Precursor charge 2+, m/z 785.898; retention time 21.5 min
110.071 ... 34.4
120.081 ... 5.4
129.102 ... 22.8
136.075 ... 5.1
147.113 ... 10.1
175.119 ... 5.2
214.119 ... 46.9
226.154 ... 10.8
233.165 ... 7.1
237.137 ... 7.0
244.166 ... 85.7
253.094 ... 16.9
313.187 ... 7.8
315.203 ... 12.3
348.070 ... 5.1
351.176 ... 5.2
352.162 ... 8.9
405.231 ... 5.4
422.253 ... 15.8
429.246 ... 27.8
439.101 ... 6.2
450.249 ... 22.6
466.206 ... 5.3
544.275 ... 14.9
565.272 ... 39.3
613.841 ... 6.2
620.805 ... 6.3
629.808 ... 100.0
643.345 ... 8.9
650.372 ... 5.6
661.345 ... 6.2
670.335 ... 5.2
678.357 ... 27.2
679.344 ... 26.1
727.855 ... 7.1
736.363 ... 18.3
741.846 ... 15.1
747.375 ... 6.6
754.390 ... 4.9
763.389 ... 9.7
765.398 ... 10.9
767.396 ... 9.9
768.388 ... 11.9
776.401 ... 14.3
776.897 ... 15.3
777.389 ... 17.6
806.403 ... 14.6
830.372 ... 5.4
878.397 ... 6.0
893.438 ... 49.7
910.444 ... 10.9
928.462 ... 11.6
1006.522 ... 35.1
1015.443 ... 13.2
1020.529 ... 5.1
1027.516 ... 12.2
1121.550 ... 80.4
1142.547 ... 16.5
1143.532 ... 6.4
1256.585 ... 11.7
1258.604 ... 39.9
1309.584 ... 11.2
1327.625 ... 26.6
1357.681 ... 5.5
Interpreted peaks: {"y1 +K": 147.113, "y2 +P": 244.166, "y3 +A": 315.203, "y4 +N": 429.246, "y5 +D": 544.275, "y6 +V": 643.345, "y7 +Y": 806.403, "y8 +S": 893.438, "y9 +I": 1006.522, "y10 +D": 1121.550, "y11 +H": 1258.604, "y11++": 629.808, "y12 +V": 1357.681, "y12++": 679.344, "y13++ +N": 736.363, "b2 +VN": 214.119, "b3 +V": 313.187, "b4 +H": 450.249, "b5 +D": 565.272, "b6 +I": 678.357, "b7 +S": 765.398, "b8 +Y": 928.462, "b9 +V": 1027.516, "b10 +D": 1142.547, "b11 +N": 1256.585, "b12 +A": 1327.625, "y1-H2O": 129.102, "y2-H2O": 226.154, "y11-H2O++": 620.805, "y12-H2O++": 670.335, "y13-NH3++": 727.855, "b7-H2O": 747.375, "b8-H2O": 910.444, "a4": 422.253, "precursor-H2O++": 776.897, "precursor-NH3++": 777.389, "int VH": 237.137, "int HD": 253.094, "int NVH": 351.176, "int VHD": 352.162, "int NVHD": 466.206, "immonium H": 110.071, "immonium Y": 136.075}
Sequence: VNVHDISYVDNAPK
Confidence: confident
PTMs: none
Formula: C69H107N19O23
Calculated mass: 1569.7787 Da
Share of listed intensity explained: 85%
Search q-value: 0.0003
From protein: RNA-binding S4 domain protein (Celly_0830, F0RCX5)
Location: 201-214
Protein's organism: Cellulophaga lytica
Observed mass: 1569.781 Da

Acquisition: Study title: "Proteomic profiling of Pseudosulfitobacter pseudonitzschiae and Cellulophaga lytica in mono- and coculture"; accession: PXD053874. Species in the dataset: Cellulophaga lytica and Pseudosulfitobacter pseudonitzschiae. Proteolytic enzyme: trypsin. Measured on Orbitrap Exploris 480 (HCD).